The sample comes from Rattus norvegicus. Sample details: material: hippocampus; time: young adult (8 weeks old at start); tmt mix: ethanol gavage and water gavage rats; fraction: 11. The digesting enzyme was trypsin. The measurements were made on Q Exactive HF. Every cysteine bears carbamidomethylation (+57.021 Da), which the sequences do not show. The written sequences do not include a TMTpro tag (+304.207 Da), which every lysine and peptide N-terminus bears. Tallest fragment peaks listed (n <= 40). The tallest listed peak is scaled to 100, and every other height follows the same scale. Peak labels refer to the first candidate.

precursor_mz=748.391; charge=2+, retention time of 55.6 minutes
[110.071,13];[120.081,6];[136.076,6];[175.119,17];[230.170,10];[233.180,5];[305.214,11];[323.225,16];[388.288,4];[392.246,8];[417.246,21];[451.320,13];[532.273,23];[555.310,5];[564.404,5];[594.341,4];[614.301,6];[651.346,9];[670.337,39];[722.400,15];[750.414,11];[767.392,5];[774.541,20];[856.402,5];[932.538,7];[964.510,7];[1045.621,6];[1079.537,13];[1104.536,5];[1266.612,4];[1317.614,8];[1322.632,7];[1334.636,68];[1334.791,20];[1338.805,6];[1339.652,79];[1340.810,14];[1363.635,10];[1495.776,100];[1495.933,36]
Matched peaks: {"y1 +R": 175.119, "y3 +IE": 417.246, "y4 +D": 532.273, "y9": 1104.536, "b1 +S": 392.246, "b3 +CV": 651.346, "b4 +V": 750.414, "b6 +VD": 964.510, "b7 +D": 1079.537, "p": 1495.776, "cleaved tag": 305.214}
Likeliest peptide: SCVVVDDIER
Posterior probability: 0.99
Chemical formula: C56[13C]7H107N15[15N]2O22S
Calculated mass: 1494.7673 Da
Matched intensity: 34%
Bonds covered: 6 of 9
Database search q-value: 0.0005
Measured neutral mass: 1494.767 Da
Specificity: one end was not made by the enzyme
Order not fixed by the main ion series: C2-V3, V5-D6, I8-E9